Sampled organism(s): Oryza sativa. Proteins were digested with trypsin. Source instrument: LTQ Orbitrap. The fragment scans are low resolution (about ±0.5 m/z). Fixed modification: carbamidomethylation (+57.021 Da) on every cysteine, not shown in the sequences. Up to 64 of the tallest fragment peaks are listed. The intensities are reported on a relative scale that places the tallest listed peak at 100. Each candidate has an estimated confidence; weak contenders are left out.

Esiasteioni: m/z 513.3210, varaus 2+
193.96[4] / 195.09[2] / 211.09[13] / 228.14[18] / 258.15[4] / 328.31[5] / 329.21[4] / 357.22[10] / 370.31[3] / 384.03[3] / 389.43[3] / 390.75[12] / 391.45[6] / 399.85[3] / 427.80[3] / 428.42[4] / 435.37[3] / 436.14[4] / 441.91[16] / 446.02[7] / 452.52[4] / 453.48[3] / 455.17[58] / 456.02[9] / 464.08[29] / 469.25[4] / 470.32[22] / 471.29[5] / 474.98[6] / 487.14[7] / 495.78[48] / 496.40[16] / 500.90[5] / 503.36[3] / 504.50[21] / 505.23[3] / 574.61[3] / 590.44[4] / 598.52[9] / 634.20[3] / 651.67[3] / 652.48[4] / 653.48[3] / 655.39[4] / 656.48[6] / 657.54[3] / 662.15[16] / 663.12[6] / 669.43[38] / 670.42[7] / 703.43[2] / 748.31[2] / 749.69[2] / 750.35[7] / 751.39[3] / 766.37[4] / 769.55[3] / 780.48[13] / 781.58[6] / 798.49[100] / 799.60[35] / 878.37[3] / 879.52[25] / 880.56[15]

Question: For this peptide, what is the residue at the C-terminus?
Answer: Lysine [K].

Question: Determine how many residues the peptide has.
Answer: The peptide is 9 residues long.

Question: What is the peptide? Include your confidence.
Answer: VQEAKPLIK
P(correct): 99%

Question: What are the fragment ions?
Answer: 470.32: y4, 598.52: y5, 669.43: y6, 798.49: y7, 464.08: y8++, 228.14: b2, 357.22: b3, 766.37: b7, 879.52: b8, 652.48: y6-NH3, 780.48: y7-H2O, 390.75: y7-H2O++, 211.09: b2-NH3, 504.50: p-H2O++, 471.29: y4 13C, 670.42: y6 13C, 781.58: y7-H2O 13C, 799.60: y7 13C, 880.56: b8 13C

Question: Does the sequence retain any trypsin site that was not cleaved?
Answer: No missed cleavages.

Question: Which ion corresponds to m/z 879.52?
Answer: m/z 879.52 = b8; the first 8 residues (VQEAKPLI), charge 1+.

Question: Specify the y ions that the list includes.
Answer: y4, y5, y6, y7 and y8.

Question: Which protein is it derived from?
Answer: leucine--tRNA ligase (Os09g0503400, A0A0P0XP69), residues 495 to 503 (other genes whose proteins hold it: 2).